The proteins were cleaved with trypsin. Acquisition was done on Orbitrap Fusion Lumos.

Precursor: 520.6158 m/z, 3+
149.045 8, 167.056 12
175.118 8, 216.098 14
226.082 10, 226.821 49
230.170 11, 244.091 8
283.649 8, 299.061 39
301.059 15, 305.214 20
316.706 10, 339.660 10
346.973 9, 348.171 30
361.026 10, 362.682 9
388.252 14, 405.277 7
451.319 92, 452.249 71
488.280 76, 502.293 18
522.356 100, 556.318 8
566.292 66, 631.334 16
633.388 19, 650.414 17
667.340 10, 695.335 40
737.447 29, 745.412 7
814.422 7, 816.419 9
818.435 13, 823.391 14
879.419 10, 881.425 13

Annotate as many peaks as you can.
451.319 y1 +K(+304.21); 522.356 y2 +A; 650.414 y3 +Q; 737.447 y4 +S; 452.249 b1 +(+304.21)-M(+15.99); 566.292 b2 +N; 695.335 b3 +E; 823.391 b4 +Q; 633.388 y3-NH3; 502.293 b2-CH4SO; 631.334 b3-CH4SO; 667.340 a3; 216.098 internal QS; 226.082 internal NE-H2O; 244.091 internal NE; 305.214 whole tag

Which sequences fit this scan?
(+304.21)-M(+15.99)NEQSQAK(+304.21) [high, 99%]

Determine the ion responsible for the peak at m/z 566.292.
Peak m/z 566.292 -> b2: the first 2 residues (MN), charge 1+.

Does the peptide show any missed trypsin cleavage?
The peptide contains none.

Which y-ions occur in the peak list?
y1, y2, y3 and y4.

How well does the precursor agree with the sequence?
Error -0.9 ppm vs. calculated m/z 520.6163.